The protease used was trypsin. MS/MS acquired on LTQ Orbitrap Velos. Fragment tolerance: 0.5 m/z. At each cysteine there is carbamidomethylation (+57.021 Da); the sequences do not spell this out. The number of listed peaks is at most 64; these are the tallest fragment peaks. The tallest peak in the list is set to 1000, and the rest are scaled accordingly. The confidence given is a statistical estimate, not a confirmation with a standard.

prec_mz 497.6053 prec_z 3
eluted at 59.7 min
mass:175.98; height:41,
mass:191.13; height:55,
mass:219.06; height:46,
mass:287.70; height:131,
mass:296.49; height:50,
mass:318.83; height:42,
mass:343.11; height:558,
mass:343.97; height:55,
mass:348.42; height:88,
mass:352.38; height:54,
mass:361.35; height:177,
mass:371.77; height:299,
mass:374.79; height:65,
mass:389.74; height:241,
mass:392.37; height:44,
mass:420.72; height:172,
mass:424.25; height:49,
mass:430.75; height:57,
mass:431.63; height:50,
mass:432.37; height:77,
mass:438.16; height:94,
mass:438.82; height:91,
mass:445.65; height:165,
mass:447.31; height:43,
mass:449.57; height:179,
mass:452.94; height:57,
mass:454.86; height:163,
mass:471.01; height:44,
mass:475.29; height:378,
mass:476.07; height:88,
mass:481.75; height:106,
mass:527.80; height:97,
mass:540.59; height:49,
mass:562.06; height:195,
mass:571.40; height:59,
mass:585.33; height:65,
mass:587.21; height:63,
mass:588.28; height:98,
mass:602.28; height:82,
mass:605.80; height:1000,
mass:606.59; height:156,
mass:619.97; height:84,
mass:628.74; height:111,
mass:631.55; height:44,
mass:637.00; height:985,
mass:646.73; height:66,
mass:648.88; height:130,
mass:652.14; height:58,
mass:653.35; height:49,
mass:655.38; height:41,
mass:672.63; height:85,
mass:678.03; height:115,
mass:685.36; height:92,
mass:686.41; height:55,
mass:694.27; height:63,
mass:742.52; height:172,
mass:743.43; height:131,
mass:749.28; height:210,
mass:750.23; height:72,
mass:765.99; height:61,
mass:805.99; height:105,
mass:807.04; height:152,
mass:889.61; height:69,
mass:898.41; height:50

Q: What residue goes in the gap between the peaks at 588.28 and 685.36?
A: Measured gap 97.08 versus residue mass 97.05: a match to proline (P).

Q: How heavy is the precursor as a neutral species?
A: 1489.794 Da, from (m/z − 1.00728) × 3.

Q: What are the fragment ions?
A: 191.13 (a2) | 219.06 (b2) | 343.11 (y5^2) | 371.77 (y6^2) | 445.65 (y7^2) | 475.29 (y3) | 585.33 (b5-17) | 588.28 (y4) | 602.28 (b5) | 637.00 (y10^2) | 672.63 (y11^2) | 685.36 (y5) | 742.52 (y6) | 749.28 (b6) | 750.23 (b6 isotope) | 889.61 (y7)

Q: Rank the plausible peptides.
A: FANRIFGPIWNR
Estimated confidence: 99%